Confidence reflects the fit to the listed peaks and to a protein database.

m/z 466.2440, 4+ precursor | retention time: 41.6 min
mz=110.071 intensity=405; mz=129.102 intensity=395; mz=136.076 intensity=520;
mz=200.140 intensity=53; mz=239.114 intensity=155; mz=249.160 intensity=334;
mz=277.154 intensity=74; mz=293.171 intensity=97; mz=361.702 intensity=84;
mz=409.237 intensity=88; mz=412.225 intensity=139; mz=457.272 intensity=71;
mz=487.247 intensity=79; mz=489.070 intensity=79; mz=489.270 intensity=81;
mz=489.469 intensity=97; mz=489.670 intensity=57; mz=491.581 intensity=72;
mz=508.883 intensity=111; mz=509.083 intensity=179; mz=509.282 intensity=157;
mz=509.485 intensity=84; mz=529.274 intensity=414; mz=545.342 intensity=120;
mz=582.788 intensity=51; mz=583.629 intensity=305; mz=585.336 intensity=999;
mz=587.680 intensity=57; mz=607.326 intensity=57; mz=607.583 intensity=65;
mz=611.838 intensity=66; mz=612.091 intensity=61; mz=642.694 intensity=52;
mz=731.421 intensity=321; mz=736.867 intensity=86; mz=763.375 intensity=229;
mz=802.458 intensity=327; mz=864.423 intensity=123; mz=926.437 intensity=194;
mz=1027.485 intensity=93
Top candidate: LYLSRYQDTHPERLA - strong, 90%
Modified residues: none; Elemental formula: C83H128N24O25; Theoretical neutral mass: 1860.9482 Da; Precursor mass error: -0.7 ppm; Bond coverage: 6 of 14; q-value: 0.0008; Organism: Homo sapiens; Neutral mass: 1860.947 Da; Stretches of unproven order: S4-D8, P11-A15
Assignments:
mz=110.071 intensity=405 assignment=immonium H; mz=129.102 intensity=395 assignment=?; mz=136.076 intensity=520 assignment=immonium Y;
mz=200.140 intensity=53 assignment=?; mz=239.114 intensity=155 assignment=int(TH); mz=249.160 intensity=334 assignment=a2;
mz=277.154 intensity=74 assignment=b2; mz=293.171 intensity=97 assignment=y5^2; mz=361.702 intensity=84 assignment=y6^2;
mz=409.237 intensity=88 assignment=?; mz=412.225 intensity=139 assignment=y7^2; mz=457.272 intensity=71 assignment=?;
mz=487.247 intensity=79 assignment=?; mz=489.070 intensity=79 assignment=?; mz=489.270 intensity=81 assignment=?;
mz=489.469 intensity=97 assignment=?; mz=489.670 intensity=57 assignment=?; mz=491.581 intensity=72 assignment=y12^3;
mz=508.883 intensity=111 assignment=?; mz=509.083 intensity=179 assignment=?; mz=509.282 intensity=157 assignment=?;
mz=509.485 intensity=84 assignment=?; mz=529.274 intensity=414 assignment=y13^3; mz=545.342 intensity=120 assignment=?;
mz=582.788 intensity=51 assignment=?; mz=583.629 intensity=305 assignment=y14^3; mz=585.336 intensity=999 assignment=y5;
mz=587.680 intensity=57 assignment=?; mz=607.326 intensity=57 assignment=?; mz=607.583 intensity=65 assignment=?;
mz=611.838 intensity=66 assignment=?; mz=612.091 intensity=61 assignment=?; mz=642.694 intensity=52 assignment=?;
mz=731.421 intensity=321 assignment=?; mz=736.867 intensity=86 assignment=y12^2; mz=763.375 intensity=229 assignment=?;
mz=802.458 intensity=327 assignment=?; mz=864.423 intensity=123 assignment=?; mz=926.437 intensity=194 assignment=?;
mz=1027.485 intensity=93 assignment=?

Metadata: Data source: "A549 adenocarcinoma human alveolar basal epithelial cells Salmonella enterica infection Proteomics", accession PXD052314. Organisms in this study: Escherichia coli and Homo sapiens. Sample conditions: strain: A549; material: cells. The analysis was done without digesting the sample with a protease. Fragmentation: HCD; instrument: Orbitrap Exploris 480.